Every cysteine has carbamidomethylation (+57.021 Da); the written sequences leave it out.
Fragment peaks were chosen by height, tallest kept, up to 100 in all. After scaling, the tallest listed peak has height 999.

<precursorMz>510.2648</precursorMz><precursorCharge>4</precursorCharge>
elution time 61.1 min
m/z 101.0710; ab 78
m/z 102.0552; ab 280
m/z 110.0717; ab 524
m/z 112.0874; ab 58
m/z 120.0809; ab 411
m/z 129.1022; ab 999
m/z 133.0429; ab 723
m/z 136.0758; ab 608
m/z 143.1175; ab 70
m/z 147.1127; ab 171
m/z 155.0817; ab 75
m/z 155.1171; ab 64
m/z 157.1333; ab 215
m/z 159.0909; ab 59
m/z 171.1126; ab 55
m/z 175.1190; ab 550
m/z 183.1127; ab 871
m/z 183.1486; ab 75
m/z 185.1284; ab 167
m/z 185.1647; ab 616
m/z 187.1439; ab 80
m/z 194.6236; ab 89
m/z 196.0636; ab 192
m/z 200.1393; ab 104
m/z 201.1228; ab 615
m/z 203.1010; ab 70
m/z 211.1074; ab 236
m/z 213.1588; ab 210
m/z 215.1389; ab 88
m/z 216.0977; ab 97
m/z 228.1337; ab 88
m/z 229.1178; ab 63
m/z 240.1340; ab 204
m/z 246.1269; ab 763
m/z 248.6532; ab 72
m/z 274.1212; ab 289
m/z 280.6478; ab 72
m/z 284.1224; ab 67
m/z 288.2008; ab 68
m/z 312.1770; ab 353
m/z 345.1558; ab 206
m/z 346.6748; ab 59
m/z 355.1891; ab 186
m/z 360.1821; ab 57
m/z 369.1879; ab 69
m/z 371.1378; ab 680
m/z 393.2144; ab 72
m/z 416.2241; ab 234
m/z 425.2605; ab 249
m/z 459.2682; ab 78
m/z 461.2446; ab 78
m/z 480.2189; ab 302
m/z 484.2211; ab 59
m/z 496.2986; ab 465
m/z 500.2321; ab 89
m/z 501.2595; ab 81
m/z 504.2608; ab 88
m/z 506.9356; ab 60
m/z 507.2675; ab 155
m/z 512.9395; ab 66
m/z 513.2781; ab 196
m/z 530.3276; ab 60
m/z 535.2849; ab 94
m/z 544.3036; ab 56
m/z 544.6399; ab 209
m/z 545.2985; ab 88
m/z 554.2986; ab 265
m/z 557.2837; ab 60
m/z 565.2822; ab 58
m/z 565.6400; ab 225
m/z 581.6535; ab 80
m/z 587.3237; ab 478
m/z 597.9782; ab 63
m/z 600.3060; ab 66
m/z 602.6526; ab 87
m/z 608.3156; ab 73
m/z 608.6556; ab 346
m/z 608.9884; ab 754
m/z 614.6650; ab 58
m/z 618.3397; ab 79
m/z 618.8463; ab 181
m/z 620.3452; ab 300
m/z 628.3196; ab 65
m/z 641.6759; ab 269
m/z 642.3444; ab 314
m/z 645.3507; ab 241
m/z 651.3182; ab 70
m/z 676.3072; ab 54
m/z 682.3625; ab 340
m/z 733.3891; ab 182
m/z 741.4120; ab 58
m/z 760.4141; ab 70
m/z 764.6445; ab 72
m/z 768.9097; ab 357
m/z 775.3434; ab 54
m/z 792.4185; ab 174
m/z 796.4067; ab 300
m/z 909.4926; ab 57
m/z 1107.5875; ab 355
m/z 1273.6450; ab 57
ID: EVCLATEKPTINGEAIHR (near certain, 99%)
Modifications: only the fixed ones; Calculated monoisotopic mass: 2037.0313 Da; Mass error: -0.6 ppm; Matched intensity: 35%; Backbone bonds with an ion: 12 of 17; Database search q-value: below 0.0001; Precursor neutral mass: 2037.030 Da; Stretches of unproven order: E1-V2, C3-L4, T6-E7, P9-T10, G13-E14
Fragment ions: 133.0429 immonium C(cam); 371.1378 b3-H2O; 201.1228 a2; 175.1190 y1; 110.0717 immonium H; 496.2986 y4; 768.9097 y14(2+); 1107.5875 y10; 312.1770 y2; 682.3625 y6; 796.4067 y7; 102.0552 a1; 554.2986 y10(2+); 425.2605 y3; 211.1074 b2-H2O; 345.1558 int. CLA; 733.3891 y13(2+); 545.2985 y10-H2O(2+); 618.3397 y11(2+); 608.3156 y5-NH3; 248.6532 y4(2+); 512.9395 y14(3+); 229.1178 b2; 484.2211 b4-H2O; 565.2822 b10(2+); 112.0874 immonium R-NH3; 909.4926 y8

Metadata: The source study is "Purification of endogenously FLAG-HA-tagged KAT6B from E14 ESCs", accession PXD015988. Sample from Mus musculus. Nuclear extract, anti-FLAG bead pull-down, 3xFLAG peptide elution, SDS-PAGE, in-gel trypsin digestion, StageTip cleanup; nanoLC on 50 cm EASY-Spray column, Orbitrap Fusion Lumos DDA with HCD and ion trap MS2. Sample conditions: strain: E14 embryonic stem cells; material: nuclear extract; genotype: endogenous N-terminal FLAG-HA-tagged Kat6b; treatment: FLAG affinity purification, bait KAT6B; extract: anti-FLAG pull-down eluate, in-gel trypsin digest. The protein sample was treated with trypsin for digestion. Mass spectrometer: Orbitrap Fusion Lumos. Fragmentation method: HCD.